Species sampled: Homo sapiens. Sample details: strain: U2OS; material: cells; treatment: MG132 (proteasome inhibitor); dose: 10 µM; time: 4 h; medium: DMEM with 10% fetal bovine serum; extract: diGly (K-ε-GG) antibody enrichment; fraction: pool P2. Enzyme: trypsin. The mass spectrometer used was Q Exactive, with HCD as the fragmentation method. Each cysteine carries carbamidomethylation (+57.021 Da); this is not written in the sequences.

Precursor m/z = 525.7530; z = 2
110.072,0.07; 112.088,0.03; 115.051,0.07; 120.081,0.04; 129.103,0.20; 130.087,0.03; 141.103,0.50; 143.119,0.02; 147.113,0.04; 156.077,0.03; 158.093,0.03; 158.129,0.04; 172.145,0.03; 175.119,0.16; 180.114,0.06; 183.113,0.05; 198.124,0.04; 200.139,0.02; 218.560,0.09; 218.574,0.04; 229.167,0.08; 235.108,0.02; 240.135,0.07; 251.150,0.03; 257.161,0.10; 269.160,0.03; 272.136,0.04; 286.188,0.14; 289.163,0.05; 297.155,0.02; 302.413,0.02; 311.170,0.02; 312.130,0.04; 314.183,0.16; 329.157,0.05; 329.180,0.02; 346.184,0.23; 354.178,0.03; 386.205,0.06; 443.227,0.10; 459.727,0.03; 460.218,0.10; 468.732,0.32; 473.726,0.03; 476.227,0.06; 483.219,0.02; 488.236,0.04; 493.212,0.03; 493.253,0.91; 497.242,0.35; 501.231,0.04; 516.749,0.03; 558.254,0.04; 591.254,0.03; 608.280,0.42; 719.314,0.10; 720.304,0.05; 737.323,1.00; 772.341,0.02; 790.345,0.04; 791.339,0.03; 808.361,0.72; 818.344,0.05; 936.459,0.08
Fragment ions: 112.088 -> imm. R-17, 120.081 -> imm. F, 158.093 -> y(1)-17, 175.119 -> y(1), 272.136 -> y(2)-17, 286.188 -> a(2), 289.163 -> y(2), 297.155 -> b(2)-17, 314.183 -> b(2), 329.157 -> y(3)-17, 346.184 -> y(3), 443.227 -> b(3), 476.227 -> y(4)-17, 493.253 -> y(4), 516.749 -> p-18^2, 558.254 -> b(4), 591.254 -> y(5)-17, 608.280 -> y(5), 719.314 -> y(6)-18, 720.304 -> y(6)-17, 737.323 -> y(6), 790.345 -> y(7)-18, 791.339 -> y(7)-17, 808.361 -> y(7)
Sequence: K[+114.0429]AEDFGNR
Chance of being right: 99%
Close rivals: none
Chemical formula: C43H67N15O16; Explained intensity: 60%; Residues whose order the peaks leave open: none